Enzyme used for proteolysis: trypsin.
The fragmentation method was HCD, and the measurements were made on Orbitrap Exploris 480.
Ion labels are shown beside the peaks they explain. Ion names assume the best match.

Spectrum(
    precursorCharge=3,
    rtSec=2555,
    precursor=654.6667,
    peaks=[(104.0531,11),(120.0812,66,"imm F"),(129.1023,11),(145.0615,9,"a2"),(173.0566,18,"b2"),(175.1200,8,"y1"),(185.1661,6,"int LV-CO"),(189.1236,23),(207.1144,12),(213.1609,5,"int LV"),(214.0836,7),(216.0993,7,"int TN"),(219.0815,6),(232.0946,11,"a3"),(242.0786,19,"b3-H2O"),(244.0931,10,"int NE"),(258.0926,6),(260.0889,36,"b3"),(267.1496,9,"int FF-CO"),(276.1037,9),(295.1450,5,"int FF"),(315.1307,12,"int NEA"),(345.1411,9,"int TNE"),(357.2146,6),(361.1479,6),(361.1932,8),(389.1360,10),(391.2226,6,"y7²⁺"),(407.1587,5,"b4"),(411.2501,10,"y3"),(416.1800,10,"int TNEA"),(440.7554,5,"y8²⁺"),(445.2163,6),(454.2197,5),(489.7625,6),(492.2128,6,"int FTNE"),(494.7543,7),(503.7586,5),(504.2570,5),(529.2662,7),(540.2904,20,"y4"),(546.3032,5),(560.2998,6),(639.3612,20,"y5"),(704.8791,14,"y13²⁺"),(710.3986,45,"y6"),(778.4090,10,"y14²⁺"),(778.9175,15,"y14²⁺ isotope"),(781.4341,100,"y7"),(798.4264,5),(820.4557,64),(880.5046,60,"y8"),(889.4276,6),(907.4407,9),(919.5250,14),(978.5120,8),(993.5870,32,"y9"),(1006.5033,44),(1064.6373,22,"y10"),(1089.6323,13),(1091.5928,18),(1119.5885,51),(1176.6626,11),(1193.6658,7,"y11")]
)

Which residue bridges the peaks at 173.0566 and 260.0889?
The separation is 87.0323, consistent with serine (S) at residue mass 87.0320.

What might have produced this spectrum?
{"DGSFFTNEALVAAVEHVR": "confident, 99%"}

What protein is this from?
2,3-bisphosphoglycerate-independent phosphoglycerate mutase (gpmI, A0A1M6C4R3, Desulfofundulus thermosubterraneus), residues 90 to 107.

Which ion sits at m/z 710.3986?
The peak at m/z 710.3986 is y6: the last 6 residues (AVEHVR), charge 1+.

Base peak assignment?
m/z 781.4341: y7, the last 7 residues (AAVEHVR), charge 1+.

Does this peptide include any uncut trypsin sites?
None present.